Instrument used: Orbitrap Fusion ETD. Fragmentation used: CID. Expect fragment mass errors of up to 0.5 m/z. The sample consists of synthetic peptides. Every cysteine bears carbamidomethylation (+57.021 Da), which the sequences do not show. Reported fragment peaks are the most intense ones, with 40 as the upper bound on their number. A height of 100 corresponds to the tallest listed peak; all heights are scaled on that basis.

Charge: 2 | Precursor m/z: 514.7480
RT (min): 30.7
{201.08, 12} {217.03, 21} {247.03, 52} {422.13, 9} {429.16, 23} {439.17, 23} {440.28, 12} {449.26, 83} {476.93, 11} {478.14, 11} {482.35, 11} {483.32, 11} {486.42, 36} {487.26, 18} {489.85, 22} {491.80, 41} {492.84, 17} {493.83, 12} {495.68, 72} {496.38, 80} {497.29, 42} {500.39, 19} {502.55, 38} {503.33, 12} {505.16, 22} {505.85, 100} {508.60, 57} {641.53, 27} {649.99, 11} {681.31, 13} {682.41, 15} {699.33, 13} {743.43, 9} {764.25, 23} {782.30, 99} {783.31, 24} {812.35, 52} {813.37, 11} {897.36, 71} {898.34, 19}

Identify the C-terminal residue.
Leucine or isoleucine, i.e. L/I.

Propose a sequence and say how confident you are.
SELEHSVDL
Match probability: 0.99

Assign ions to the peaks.
b2 at 217.03; y2 at 247.03; b8++ at 449.26; p-H2O++ at 505.85; y6-H2O at 681.31; y6 at 699.33; b7-H2O at 764.25; b7 at 782.30; b7 M+1 at 783.31; y7 at 812.35; y7 M+1 at 813.37; b8 at 897.36; b8 M+1 at 898.34

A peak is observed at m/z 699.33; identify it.
The peak at m/z 699.33 is the ion y6, which here means the last 6 residues (EHSVDL), charge 1+.

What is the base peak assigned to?
The peak at m/z 505.85 comes from p-H2O++, that is, the whole peptide after loss of water.

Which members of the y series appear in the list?
y2, y6 and y7.

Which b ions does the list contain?
b2, b7 and b8.